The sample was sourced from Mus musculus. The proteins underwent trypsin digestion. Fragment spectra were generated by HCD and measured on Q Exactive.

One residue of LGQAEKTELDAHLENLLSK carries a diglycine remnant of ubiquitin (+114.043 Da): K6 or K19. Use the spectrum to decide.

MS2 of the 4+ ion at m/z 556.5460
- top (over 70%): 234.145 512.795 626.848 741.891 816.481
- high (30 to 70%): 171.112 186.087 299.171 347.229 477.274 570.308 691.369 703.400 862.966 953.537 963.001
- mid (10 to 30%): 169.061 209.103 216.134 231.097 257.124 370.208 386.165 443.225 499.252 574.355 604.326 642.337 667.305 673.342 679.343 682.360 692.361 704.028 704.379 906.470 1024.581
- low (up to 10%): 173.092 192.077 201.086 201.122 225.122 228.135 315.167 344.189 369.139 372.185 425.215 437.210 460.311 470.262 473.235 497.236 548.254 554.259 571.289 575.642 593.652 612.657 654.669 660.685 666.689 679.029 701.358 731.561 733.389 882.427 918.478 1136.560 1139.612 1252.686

The modification must be on K6, not on K19, to fit y2+ at 234.145, y11++ at 626.848 and y7+ at 816.481. The position is K6, as in LGQAEK[GG]TELDAHLENLLSK.

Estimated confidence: very high, 99%
Marked peaks: b2+ at 171.112; internal-AE-CO at 173.092; internal-GQ at 186.087; internal-AE at 201.086; internal-LS at 201.122; internal-AH at 209.103; y2-H2O+ at 216.134; internal-NL at 228.135; internal-TE at 231.097; y2+ at 234.145; internal-GQA at 257.124; b3+ at 299.171; y3+ at 347.229; b4+ at 370.208; internal-EK[GG] at 372.185; internal-GQAE at 386.165; internal-AEK[GG]-H2O at 425.215; internal-AEK[GG] at 443.225; y4+ at 460.311; internal-LENL at 470.262; internal-EK[GG]T at 473.235; y8++ at 477.274; b5+ at 499.252; y9++ at 512.795; y10++ at 570.308; y5+ at 574.355; y14+++ at 575.642; y11++ at 626.848; y16+++ at 642.337; y12-H2O++ at 682.360; y12++ at 691.369; y6+ at 703.400; y18+++ at 704.028; y13-NH3++ at 733.389; y13++ at 741.891; y7+ at 816.481; y14++ at 862.966; b15++ at 882.427; y15-H2O++ at 918.478; y8+ at 953.537; y16++ at 963.001; y9+ at 1024.581; y10+ at 1139.612; y11+ at 1252.686